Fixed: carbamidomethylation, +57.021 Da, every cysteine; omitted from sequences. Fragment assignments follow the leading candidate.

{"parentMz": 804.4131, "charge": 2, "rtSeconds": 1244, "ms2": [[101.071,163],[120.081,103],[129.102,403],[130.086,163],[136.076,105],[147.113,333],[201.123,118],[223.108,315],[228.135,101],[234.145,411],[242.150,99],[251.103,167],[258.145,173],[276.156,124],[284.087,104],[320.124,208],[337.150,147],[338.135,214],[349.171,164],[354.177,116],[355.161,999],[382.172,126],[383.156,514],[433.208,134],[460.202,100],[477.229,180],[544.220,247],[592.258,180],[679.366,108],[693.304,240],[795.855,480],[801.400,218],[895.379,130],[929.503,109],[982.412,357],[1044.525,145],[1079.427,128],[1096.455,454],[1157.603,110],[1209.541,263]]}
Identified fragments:
- 147.113: y1
- 276.156: y2
- 801.400: y7
- 929.503: y8
- 1044.525: y9
- 1157.603: y10
- 679.366: y12^2+
- 251.103: b2
- 338.135: b3
- 129.102: y1-H2O
- 130.086: y1-NH3
- 258.145: y2-H2O
- 320.124: b3-H2O
- 433.208: b4-H2O
- 223.108: a2
- 136.076: imm(Y)
Candidates, best first:
* SYSLLDKPDEAIEK [0.99]
Mods: none
Elemental formula: C71H114N16O26
Matched intensity: 34%
Bonds covered: 8 of 13
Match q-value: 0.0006
Source protein: Fatty acid synthase subunit beta (FAS1, P07149)
Cleavage: one end was not made by the enzyme
Stretches of unproven order: S1-Y2, P8-I12

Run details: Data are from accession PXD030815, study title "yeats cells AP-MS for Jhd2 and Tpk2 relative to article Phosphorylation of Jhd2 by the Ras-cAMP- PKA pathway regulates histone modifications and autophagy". In terms of species, the sample is from Saccharomyces cerevisiae. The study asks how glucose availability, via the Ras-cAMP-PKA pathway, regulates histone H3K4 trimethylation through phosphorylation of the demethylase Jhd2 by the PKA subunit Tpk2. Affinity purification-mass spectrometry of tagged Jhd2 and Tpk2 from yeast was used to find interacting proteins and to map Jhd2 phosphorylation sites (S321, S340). Sample details: material: affinity-purified protein complexes from cell lysate; medium: YPD rich medium; time: grown to OD600 1.0; extract: anti-FLAG or IgG bead affinity purification, on-bead trypsin digest. The protease here was trypsin. Acquisition details: instrument Q Exactive HF, fragmentation HCD.